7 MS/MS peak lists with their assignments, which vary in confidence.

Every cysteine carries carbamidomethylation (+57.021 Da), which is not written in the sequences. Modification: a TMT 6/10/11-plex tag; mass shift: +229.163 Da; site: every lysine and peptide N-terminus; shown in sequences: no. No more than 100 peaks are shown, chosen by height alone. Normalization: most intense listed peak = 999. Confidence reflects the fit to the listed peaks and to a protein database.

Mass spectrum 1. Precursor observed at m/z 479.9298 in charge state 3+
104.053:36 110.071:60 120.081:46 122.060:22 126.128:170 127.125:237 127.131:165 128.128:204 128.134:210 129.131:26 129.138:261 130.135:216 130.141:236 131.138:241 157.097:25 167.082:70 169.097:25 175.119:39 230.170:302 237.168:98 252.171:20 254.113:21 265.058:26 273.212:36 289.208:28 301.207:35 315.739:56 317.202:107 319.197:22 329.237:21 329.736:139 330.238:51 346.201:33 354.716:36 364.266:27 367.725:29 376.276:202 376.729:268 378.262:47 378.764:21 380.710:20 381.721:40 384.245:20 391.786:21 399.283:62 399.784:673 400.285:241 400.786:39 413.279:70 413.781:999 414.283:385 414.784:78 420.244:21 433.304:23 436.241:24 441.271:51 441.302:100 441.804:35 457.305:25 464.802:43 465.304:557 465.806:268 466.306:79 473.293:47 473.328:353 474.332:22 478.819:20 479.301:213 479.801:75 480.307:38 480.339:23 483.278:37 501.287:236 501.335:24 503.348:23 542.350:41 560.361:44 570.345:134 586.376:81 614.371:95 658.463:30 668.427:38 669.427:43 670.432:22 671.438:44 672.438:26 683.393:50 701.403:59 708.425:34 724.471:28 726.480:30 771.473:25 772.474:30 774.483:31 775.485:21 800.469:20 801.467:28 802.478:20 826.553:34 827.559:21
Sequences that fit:
1. SPSLSPS[Phospho]PK: likely
2. SPSLS[Phospho]PSPK: unlikely
Species: Rattus norvegicus
What each peak is (best match):
- 376.28: y1 +K
- 473.33: y2 +P
- 237.17: y2++
- 317.20: b1 +S
- 501.29: b3 +PS
- 614.37: b4 +L
- 701.40: b5 +S
- 542.35: y3-H3PO4
- 483.28: b3-H2O
- 683.39: b5-H2O
- 289.21: a1
- 473.29: a3
- 586.38: a4
- 230.17: cleaved tag
- 126.13: reporter
- 127.13: reporter
- 127.13: reporter
- 128.13: reporter
- 128.13: reporter
- 129.13: reporter
- 129.14: reporter
- 130.14: reporter
- 130.14: reporter
- 131.14: reporter
- 474.33: y2 isotope

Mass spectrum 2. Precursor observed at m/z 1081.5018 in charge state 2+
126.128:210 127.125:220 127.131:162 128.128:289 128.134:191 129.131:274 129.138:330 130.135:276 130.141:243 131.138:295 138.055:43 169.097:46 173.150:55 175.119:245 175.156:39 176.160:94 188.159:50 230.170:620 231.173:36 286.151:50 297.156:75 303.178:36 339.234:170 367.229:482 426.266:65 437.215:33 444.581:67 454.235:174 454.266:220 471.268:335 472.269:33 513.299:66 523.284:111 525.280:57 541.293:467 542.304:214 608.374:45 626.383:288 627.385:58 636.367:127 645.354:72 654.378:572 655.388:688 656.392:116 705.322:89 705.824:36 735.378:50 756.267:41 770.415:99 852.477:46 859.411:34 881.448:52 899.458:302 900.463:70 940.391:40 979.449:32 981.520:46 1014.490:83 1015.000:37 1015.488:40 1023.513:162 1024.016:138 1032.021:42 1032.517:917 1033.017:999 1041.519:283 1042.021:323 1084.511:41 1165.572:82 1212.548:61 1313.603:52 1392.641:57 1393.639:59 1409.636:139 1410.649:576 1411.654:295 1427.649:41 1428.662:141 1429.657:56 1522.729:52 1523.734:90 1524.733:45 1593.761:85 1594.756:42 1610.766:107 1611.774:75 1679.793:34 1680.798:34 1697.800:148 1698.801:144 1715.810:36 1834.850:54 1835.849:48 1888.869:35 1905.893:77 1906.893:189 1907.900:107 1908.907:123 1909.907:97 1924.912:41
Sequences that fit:
1. HSSLPTES[Phospho]DEDIAPAQR: confident
Theoretical neutral mass: 2160.9891 Da; Matched intensity: 80%; Backbone bonds with an ion: 14 of 16; Species: Rattus norvegicus; Residues whose order the peaks leave open: P5-T6, P14-A15
What each peak is:
- 175.12: y1 +R
- 303.18: y2 +Q
- 471.27: y4 +PA
- 542.30: y5 +A
- 655.39: y6 +I
- 770.42: y7 +D
- 899.46: y8 +E
- 1014.49: y9 +D
- 367.23: b1 +H
- 454.27: b2 +S
- 541.29: b3 +S
- 654.38: b4 +L
- 852.48: b6 +PT
- 981.52: b7 +E
- 286.15: y2-NH3
- 525.28: y5-NH3
- 881.45: y8-H2O
- 1212.55: y11-H3PO4
- 1313.60: y12-H3PO4
- 1410.65: y13-H3PO4
- 1523.73: y14-H3PO4
- 1610.77: y15-H3PO4
- 1697.80: y16-H3PO4
- 523.28: b3-H2O
- 636.37: b4-H2O
- 1165.57: b9-H3PO4
- 1409.64: b11-H3PO4
- 705.32: b11-H3PO4++
- 1522.73: b12-H3PO4
- 1593.76: b13-H3PO4
- 339.23: a1
- 426.27: a2
- 513.30: a3
- 626.38: a4
- 1032.52: p-H3PO4++
- 169.10: internal AP
- 297.16: internal PAQ
- 230.17: cleaved tag
- 126.13: reporter
- 127.13: reporter
- 127.13: reporter
- 128.13: reporter
- 128.13: reporter
- 129.13: reporter
- 129.14: reporter
- 130.14: reporter
- 130.14: reporter
- 131.14: reporter
- 231.17: cleaved tag isotope
- 472.27: y4 isotope
- 627.39: a4 isotope
- 656.39: y6 isotope
- 705.82: b11-H3PO4++ isotope
- 900.46: y8 isotope
- 1015.49: y9 isotope
- 1033.02: p-H3PO4++ isotope
- 1411.65: y13-H3PO4 isotope
- 1524.73: y14-H3PO4 isotope
- 1594.76: b13-H3PO4 isotope
- 1611.77: y15-H3PO4 isotope
- 1698.80: y16-H3PO4 isotope

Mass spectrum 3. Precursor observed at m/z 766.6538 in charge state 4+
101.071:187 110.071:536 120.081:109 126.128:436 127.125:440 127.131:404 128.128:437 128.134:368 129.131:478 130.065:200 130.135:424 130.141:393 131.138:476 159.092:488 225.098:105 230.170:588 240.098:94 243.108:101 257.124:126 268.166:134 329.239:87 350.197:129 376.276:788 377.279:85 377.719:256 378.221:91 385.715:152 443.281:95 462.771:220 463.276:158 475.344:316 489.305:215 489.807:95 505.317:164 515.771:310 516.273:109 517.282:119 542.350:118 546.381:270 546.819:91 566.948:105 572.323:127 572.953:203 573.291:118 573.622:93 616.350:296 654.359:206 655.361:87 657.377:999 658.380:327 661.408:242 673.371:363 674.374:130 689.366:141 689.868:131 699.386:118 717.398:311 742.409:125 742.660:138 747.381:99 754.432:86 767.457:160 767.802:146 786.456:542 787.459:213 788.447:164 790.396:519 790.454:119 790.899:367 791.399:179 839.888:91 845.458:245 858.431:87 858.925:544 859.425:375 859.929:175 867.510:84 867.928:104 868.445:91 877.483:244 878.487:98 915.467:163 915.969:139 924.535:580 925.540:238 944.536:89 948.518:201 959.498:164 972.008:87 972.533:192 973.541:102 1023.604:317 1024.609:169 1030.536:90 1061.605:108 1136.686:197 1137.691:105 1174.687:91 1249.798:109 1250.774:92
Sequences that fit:
1. VNVDPLGVLIHSDSES[Phospho]DKDEK: possible
2. VNVDPLGVLIHSDS[Phospho]ESDKDEK: possible
Species: Rattus norvegicus
What each peak is (best match):
- 376.28: y1 +K
- 505.32: y2 +E
- 489.31: y4++ +KD
- 546.82: y5++ +D
- 329.24: b1 +V
- 443.28: b2 +N
- 542.35: b3 +V
- 657.38: b4 +D
- 754.43: b5 +P
- 867.51: b6 +L
- 924.54: b7 +G
- 1023.60: b8 +V
- 1136.69: b9 +L
- 689.37: y8-H3PO4++
- 790.40: y10-H3PO4++
- 858.93: y11-H3PO4++
- 915.47: y12-H3PO4++
- 972.01: y13-H3PO4++
- 268.17: internal PLG
- 110.07: immonium H
- 230.17: cleaved tag
- 126.13: reporter
- 127.13: reporter
- 127.13: reporter
- 128.13: reporter
- 128.13: reporter
- 129.13: reporter
- 130.14: reporter
- 130.14: reporter
- 131.14: reporter
- 377.28: y1 isotope
- 489.81: y4++ isotope
- 658.38: b4 isotope
- 689.87: y8-H3PO4++ isotope
- 790.90: y10-H3PO4++ isotope
- 791.40: y10-H3PO4++ 2nd isotope
- 859.43: y11-H3PO4++ isotope
- 859.93: y11-H3PO4++ 2nd isotope
- 915.97: y12-H3PO4++ isotope
- 925.54: b7 isotope
- 1024.61: b8 isotope
- 1137.69: b9 isotope

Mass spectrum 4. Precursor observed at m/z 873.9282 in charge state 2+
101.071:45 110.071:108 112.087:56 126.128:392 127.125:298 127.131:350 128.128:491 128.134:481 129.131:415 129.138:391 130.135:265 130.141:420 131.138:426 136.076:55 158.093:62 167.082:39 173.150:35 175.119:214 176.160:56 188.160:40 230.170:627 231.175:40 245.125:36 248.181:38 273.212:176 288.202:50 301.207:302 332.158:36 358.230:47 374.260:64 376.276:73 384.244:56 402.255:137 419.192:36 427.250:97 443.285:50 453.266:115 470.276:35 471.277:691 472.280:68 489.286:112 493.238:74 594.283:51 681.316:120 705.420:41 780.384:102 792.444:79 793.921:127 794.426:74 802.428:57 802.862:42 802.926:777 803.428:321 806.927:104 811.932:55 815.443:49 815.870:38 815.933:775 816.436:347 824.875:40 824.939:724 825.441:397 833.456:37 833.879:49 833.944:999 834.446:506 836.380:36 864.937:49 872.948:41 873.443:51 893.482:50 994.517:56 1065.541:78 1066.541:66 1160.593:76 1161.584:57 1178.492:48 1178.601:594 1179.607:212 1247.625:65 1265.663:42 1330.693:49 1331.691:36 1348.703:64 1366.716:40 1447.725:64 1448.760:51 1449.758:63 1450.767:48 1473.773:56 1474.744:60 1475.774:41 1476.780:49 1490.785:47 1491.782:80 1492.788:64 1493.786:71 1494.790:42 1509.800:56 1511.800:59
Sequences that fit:
1. ATS[Phospho]PSTLVSTGSSSR: probable
Theoretical neutral mass: 1745.8400 Da; Matched intensity: 56%; Backbone bonds with an ion: 9 of 14; Species: Rattus norvegicus; Residues whose order the peaks leave open: P4-S5, T6-L7, G11-S14
What each peak is:
- 175.12: y1 +R
- 493.24: y5
- 594.28: y6 +T
- 681.32: y7 +S
- 780.38: y8 +V
- 994.52: y10 +TL
- 1178.60: y12 +PS
- 301.21: b1 +A
- 402.26: b2 +T
- 158.09: y1-NH3
- 245.13: y2-NH3
- 332.16: y3-NH3
- 419.19: y4-NH3
- 1160.59: y12-H2O
- 1247.63: y13-H3PO4
- 384.24: b2-H2O
- 471.28: b3-H3PO4
- 836.38: b6-H2O
- 273.21: a1
- 374.26: a2
- 824.94: p-H3PO4++
- 112.09: immonium R-NH3
- 230.17: cleaved tag
- 126.13: reporter
- 127.13: reporter
- 127.13: reporter
- 128.13: reporter
- 128.13: reporter
- 129.13: reporter
- 129.14: reporter
- 130.14: reporter
- 130.14: reporter
- 131.14: reporter
- 231.18: cleaved tag isotope
- 472.28: b3-H3PO4 isotope
- 825.44: p-H3PO4++ isotope
- 1179.61: y12 isotope

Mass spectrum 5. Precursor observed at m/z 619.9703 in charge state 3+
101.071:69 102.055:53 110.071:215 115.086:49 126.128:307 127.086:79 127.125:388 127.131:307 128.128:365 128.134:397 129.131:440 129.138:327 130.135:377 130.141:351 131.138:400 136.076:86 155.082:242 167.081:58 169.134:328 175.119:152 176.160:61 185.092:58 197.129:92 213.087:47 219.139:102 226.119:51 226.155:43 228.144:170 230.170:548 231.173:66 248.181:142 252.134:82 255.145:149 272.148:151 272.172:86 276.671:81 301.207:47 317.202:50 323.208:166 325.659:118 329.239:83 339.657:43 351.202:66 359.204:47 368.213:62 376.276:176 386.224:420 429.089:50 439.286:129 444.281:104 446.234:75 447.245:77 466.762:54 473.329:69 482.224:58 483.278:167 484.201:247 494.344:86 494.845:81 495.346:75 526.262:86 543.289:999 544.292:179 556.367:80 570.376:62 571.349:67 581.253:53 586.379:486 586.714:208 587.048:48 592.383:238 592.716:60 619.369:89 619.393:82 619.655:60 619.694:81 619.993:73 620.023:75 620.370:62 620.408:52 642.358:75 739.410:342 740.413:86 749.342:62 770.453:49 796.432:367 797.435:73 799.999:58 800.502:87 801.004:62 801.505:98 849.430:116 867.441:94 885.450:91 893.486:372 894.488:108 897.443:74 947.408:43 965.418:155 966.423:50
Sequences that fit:
1. SS[Phospho]PPATDPGPVPSSPR: confident
Theoretical neutral mass: 1856.8872 Da; Matched intensity: 67%; Backbone bonds with an ion: 13 of 15; Species: Rattus norvegicus; Residues whose order the peaks leave open: P4-A5, T6-D7
What each peak is:
- 175.12: y1 +R
- 272.17: y2 +P
- 359.20: y3 +S
- 446.23: y4 +S
- 543.29: y5 +P
- 272.15: y5++
- 642.36: y6 +V
- 739.41: y7 +P
- 796.43: y8 +G
- 893.49: y9 +P
- 447.25: y9++
- 317.20: b1 +S
- 484.20: b2 +S[Phospho]
- 581.25: b3 +P
- 749.34: b5 +PA
- 965.42: b7 +TD
- 255.15: y2-NH3
- 526.26: y5-NH3
- 386.22: b2-H3PO4
- 483.28: b3-H3PO4
- 867.44: b7-H3PO4
- 947.41: b7-H2O
- 127.09: internal PG-CO
- 155.08: internal PG
- 167.08: internal PS-H2O
- 169.13: internal PV-CO
- 185.09: internal PS
- 197.13: internal PV
- 213.09: internal DP
- 252.13: internal PGP
- 351.20: internal PGPV
- 482.22: internal PPATD
- 230.17: cleaved tag
- 126.13: reporter
- 127.13: reporter
- 127.13: reporter
- 128.13: reporter
- 128.13: reporter
- 129.13: reporter
- 129.14: reporter
- 130.14: reporter
- 130.14: reporter
- 131.14: reporter
- 231.17: cleaved tag isotope
- 544.29: y5 isotope
- 740.41: y7 isotope
- 797.44: y8 isotope
- 894.49: y9 isotope
- 966.42: b7 isotope

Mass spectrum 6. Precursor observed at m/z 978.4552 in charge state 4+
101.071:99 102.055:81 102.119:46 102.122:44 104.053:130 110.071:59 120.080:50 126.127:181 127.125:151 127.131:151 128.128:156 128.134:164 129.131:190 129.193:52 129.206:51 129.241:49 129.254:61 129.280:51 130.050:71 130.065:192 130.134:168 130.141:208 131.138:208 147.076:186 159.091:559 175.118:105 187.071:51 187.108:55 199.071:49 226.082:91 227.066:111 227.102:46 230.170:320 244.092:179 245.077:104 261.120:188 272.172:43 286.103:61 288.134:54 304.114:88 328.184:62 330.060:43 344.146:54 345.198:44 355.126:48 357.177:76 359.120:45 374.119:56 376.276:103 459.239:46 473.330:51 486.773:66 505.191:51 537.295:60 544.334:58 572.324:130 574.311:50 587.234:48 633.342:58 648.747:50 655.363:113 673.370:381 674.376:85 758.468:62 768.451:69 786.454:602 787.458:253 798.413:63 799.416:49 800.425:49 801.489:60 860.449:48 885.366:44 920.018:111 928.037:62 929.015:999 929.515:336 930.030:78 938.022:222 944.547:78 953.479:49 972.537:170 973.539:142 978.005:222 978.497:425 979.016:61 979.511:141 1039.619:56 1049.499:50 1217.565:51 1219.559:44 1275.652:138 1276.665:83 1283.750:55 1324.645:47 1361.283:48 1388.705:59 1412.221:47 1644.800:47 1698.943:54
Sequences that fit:
1. DNLTLWTSDMQGDGEEQNKEALQDVEDENQ with an M+1 precursor: probable
Theoretical neutral mass: 3908.7900 Da; Matched intensity: 52%; Backbone bonds with an ion: 10 of 29; Residues whose order the peaks leave open: T7-D9, M10-E26, D27-E28
What each peak is:
- 147.08: y1 +Q
- 261.12: y2 +N
- 505.19: y4 +DE
- 345.20: b1 +D
- 459.24: b2 +N
- 572.32: b3 +L
- 673.37: b4 +T
- 786.45: b5 +L
- 972.54: b6 +W
- 1275.65: b9 +TSD
- 244.09: y2-NH3
- 655.36: b4-H2O
- 768.45: b5-H2O
- 544.33: a3
- 944.55: a6
- 286.10: internal TSD-H2O
- 304.11: internal TSD
- 344.15: internal DVE
- 357.18: internal LQD
- 359.12: internal DEN
- 374.12: internal EDE
- 101.07: immonium Q
- 102.06: immonium E
- 104.05: immonium M
- 159.09: immonium W
- 230.17: cleaved tag
- 126.13: reporter
- 127.13: reporter
- 127.13: reporter
- 128.13: reporter
- 128.13: reporter
- 129.13: reporter
- 130.13: reporter
- 130.14: reporter
- 131.14: reporter
- 674.38: b4 isotope
- 787.46: b5 isotope
- 973.54: b6 isotope
- 1276.67: b9 isotope

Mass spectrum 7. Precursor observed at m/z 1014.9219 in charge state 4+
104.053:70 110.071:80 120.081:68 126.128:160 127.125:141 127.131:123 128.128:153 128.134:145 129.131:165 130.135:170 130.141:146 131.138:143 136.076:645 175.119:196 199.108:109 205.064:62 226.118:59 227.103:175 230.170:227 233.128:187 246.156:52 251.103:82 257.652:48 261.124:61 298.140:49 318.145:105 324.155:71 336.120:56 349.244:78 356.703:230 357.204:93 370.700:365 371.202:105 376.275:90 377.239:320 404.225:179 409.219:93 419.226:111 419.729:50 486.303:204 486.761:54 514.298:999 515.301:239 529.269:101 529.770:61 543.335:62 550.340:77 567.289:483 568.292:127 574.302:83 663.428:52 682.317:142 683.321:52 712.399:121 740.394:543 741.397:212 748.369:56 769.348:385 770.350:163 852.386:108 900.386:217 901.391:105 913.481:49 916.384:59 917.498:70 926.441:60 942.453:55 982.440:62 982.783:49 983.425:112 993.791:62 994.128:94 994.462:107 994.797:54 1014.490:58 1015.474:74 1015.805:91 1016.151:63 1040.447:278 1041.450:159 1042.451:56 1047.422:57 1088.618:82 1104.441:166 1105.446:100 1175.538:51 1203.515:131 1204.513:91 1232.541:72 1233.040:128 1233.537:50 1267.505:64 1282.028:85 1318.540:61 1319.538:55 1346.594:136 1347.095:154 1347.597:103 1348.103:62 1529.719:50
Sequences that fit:
1. FHPEPYGLEDDQRS[Phospho]MGYDDLDYGM[Oxidation]MSDYGTAR: likely
2. FHPEPYGLEDDQRS[Phospho]MGYDDLDYGMM[Oxidation]SDYGTAR: unlikely
Species: Rattus norvegicus
What each peak is (best match):
- 175.12: y1 +R
- 246.16: y2 +A
- 404.23: y4 +GT
- 567.29: y5 +Y
- 682.32: y6 +D
- 769.35: y7 +S
- 900.39: y8 +M
- 1047.42: y9 +M[Oxidation]
- 1104.44: y10 +G
- 1267.51: y11 +Y
- 377.24: b1 +F
- 514.30: b2 +H
- 257.65: b2++
- 740.39: b4 +PE
- 370.70: b4++
- 419.23: b5++ +P
- 529.27: b7++ +YG
- 1529.72: b11
- 983.43: y9-CH4SO
- 1040.45: y10-CH4SO
- 1203.52: y11-CH4SO
- 1318.54: y12-CH4SO
- 1232.54: b19-H3PO4++
- 1346.59: b21-H3PO4++
- 349.24: a1
- 486.30: a2
- 712.40: a4
- 199.11: internal PE-CO
- 205.06: internal GM[Oxidation]
- 227.10: internal PE
- 233.13: internal PY-CO
- 261.12: internal PY
- 318.15: internal PYG
- 324.16: internal PEP
- 336.12: internal GYD
- 104.05: immonium M
- 110.07: immonium H
- 120.08: immonium F
- 136.08: immonium Y
- 230.17: cleaved tag
- 126.13: reporter
- 127.13: reporter
- 127.13: reporter
- 128.13: reporter
- 128.13: reporter
- 129.13: reporter
- 130.14: reporter
- 130.14: reporter
- 131.14: reporter
- 371.20: b4++ isotope
- 419.73: b5++ isotope
- 515.30: b2 isotope
- 529.77: b7++ isotope
- 568.29: y5 isotope
- 683.32: y6 isotope
- 741.40: b4 isotope
- 770.35: y7 isotope
- 901.39: y8 isotope
- 1041.45: y10-CH4SO isotope
- 1042.45: y10-CH4SO 2nd isotope
- 1105.45: y10 isotope
- 1204.51: y11-CH4SO isotope
- 1233.04: b19-H3PO4++ isotope
- 1233.54: b19-H3PO4++ 2nd isotope
- 1319.54: y12-CH4SO isotope
- 1347.10: b21-H3PO4++ isotope
- 1347.60: b21-H3PO4++ 2nd isotope
- 1348.10: b21-H3PO4++ 3rd isotope

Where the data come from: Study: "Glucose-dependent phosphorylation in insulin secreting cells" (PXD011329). Biological source: Rattus norvegicus. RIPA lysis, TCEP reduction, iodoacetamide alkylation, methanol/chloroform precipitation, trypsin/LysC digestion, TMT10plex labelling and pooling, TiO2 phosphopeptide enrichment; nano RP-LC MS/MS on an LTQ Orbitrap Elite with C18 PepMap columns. The digest was prepared with trypsin. Note that the instrument was LTQ Orbitrap Elite.